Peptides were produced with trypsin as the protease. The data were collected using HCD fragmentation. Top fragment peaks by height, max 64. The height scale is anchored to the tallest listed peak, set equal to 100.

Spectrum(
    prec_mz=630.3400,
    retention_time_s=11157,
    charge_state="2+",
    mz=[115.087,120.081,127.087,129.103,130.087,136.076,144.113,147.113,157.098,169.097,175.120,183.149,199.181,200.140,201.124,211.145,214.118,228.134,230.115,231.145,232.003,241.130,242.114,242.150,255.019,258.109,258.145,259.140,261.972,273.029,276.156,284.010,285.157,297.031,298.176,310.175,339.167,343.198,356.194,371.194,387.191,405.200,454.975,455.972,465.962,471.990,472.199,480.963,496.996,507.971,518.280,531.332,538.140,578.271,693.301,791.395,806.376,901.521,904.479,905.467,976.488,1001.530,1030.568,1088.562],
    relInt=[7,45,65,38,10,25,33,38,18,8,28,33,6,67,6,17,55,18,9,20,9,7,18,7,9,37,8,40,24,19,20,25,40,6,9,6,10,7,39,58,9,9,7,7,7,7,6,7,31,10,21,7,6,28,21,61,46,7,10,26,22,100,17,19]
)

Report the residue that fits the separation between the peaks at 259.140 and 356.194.
It works out to 97.054, which fits proline (P) (residue mass 97.053).

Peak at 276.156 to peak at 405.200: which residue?
The two peaks differ by 129.044; this matches glutamate (E), residue mass 129.043.

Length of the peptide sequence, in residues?
Length: 10 residues.

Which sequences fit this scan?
{"(carb)-KSPLSWIEEK": "highly likely"}

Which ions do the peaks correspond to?
y1 +K 147.113, y2 +E 276.156, y3 +E 405.200, y4 +I 518.280, y6 +SW 791.395, y7 +L 904.479, y8 +P 1001.530, y9 +S 1088.562, b2 +(carb)-KS 259.140, b3 +P 356.194, y1-18 129.103, y1-17 130.087, y2-18 258.145, y3-18 387.191, b2-18 241.130, b2-17 242.114, b3-17 339.167, a1 144.113, a2 231.145, internal-SPL 298.176

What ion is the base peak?
The signal at m/z 1001.530 corresponds to y8, namely the last 8 residues (PLSWIEEK), charge 1+.

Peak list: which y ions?
y1, y2, y3, y4, y6, y7, y8 and y9.